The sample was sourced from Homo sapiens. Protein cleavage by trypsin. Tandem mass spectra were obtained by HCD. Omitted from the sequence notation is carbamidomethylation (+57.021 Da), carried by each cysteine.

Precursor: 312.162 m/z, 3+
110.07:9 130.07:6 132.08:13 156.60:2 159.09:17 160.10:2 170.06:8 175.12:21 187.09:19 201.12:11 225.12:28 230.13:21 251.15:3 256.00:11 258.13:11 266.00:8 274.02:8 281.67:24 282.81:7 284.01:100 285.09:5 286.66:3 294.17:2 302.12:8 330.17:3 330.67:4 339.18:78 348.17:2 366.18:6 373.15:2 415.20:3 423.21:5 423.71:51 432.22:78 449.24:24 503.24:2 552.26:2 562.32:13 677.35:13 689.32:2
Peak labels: 175.12 y1; 156.60 y2++; 449.24 y3; 225.12 y3++; 562.32 y4; 281.67 y4++; 677.35 y5; 339.18 y5++; 432.22 y6++; 258.13 b2; 373.15 b3; 294.17 y2-H2O; 330.17 y5-H2O++; 330.67 y5-NH3++; 423.21 y6-H2O++; 423.71 y6-NH3++; 230.13 a2; 251.15 internal LH; 302.12 internal WD; 366.18 internal DLH; 415.20 internal WDL; 503.24 internal DLHH; 552.26 internal WDLH; 110.07 immonium H; 159.09 immonium W; 160.10 immonium W 13C
Best match: AWDLHHR, confident, 99%
PTMs: none | Share of listed intensity explained: 68% | Cleavages seen: 6 of 6 | Taxon: Homo sapiens | Measured neutral mass: 933.464 Da | Residues the ladder does not order: none